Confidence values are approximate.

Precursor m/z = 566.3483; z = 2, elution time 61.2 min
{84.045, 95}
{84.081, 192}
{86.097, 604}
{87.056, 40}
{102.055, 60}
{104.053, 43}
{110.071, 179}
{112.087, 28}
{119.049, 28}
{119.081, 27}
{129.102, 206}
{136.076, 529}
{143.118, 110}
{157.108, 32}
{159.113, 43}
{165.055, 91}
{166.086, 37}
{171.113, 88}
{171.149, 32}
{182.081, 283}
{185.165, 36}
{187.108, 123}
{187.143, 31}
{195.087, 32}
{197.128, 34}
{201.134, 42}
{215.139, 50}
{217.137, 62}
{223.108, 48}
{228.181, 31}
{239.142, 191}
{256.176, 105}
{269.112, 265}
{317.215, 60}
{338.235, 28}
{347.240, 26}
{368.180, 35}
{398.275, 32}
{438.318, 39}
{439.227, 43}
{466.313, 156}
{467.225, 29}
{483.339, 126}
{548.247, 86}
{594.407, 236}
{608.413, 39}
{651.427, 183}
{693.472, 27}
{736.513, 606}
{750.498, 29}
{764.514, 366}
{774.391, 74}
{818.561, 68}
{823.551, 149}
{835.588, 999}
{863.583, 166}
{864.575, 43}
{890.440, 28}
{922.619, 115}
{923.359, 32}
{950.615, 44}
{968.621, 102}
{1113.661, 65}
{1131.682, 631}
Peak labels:
y1 182.081
y2 269.112
y3 368.180
b2 256.176
b4 466.313
b5 594.407
b6 651.427
b7 764.514
b8 863.583
b9 950.615
b6-H2O^2+ 317.215
a2 228.181
a4 438.318
a7 736.513
a8 835.588
a9 922.619
parent 1131.682
internal-KGIV 398.275
internal-PLKGIV 608.413
immonium K-NH3 84.081
immonium L/I 86.097
immonium R-NH3 112.087
immonium Y 136.076
Sequence: RVPLKGIVSY
Est. probability: 99%
Close rivals: none in contention
Mods: none; Theoretical neutral mass: 1130.6812 Da; Error: +0.8 ppm; Intensity explained: 68%; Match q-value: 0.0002; Protein: Prolyl endopeptidase-like (PREPL, Q4J6C6); Protein positions: 647-656

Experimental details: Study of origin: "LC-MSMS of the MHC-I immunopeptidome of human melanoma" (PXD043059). In terms of species, the sample is from Homo sapiens. The sample: extract: MHC class I immunoprecipitated peptides. These peptides were analyzed without prior protease digestion. Tandem mass spectra were obtained on orbitrap.